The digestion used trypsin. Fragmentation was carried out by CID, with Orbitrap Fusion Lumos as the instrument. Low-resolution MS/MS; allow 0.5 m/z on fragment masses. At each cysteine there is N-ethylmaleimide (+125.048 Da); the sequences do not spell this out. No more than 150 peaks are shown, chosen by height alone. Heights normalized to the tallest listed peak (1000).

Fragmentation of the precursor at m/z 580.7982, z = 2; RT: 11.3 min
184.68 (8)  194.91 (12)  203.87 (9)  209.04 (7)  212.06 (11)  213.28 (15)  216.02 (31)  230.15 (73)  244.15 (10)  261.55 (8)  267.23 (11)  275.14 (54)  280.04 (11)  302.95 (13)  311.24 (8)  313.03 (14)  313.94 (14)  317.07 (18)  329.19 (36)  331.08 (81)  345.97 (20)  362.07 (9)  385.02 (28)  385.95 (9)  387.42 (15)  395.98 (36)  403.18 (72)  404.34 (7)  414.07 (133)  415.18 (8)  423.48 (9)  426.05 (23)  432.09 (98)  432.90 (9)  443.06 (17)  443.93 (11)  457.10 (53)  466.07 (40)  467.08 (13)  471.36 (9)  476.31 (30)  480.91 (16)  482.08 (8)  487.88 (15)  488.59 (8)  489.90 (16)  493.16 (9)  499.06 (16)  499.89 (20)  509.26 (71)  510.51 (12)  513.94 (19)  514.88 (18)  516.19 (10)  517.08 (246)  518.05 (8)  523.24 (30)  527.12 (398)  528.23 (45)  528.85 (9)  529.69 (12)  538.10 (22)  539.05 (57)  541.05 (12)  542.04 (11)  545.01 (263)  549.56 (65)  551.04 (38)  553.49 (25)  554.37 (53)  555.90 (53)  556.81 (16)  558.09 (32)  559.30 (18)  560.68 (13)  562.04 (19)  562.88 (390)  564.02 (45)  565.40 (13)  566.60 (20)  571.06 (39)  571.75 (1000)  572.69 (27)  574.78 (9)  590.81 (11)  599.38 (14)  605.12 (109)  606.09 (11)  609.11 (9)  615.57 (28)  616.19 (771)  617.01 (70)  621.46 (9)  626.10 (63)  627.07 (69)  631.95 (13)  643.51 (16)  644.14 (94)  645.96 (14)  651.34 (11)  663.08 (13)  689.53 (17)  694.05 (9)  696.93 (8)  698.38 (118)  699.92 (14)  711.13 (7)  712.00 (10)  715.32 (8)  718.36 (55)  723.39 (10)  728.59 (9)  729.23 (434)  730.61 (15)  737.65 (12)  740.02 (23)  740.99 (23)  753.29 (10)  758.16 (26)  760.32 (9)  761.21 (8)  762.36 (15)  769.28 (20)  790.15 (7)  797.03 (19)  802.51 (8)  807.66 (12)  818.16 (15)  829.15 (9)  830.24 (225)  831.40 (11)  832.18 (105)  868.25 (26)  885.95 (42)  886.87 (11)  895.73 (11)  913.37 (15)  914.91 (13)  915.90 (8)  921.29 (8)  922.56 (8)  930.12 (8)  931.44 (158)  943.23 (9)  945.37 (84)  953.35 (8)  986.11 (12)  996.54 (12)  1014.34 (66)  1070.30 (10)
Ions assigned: y3 at 275.14; y5 at 403.18; y7 at 616.19; y8 at 729.23; y9 at 830.24; y10 at 931.44; y11^2 at 523.24; b3 at 331.08; b4 at 432.09; b5 at 545.01; b6 at 644.14; b7 at 758.16; b11 at 1014.34; y5-H2O at 385.02; b4-H2O at 414.07; b5-H2O at 527.12; b6-H2O at 626.10; b6-NH3 at 627.07; b9-H2O at 868.25; y6 or a5 at 517.08; p-H2O^2 at 571.75; y5-H2O iso1 at 385.95; y5 iso1 at 404.34; b4-H2O iso1 at 415.18; b4 iso1 at 432.90; y7 iso1 at 617.01; y9 iso1 at 831.40
Likeliest peptide: DNTTIVNGAGAK - secure, 99%
Error: -1.3 ppm; Matched intensity: 60%; Bond coverage: 9 of 11; Residues whose order the peaks leave open: G8-A9, G10-A11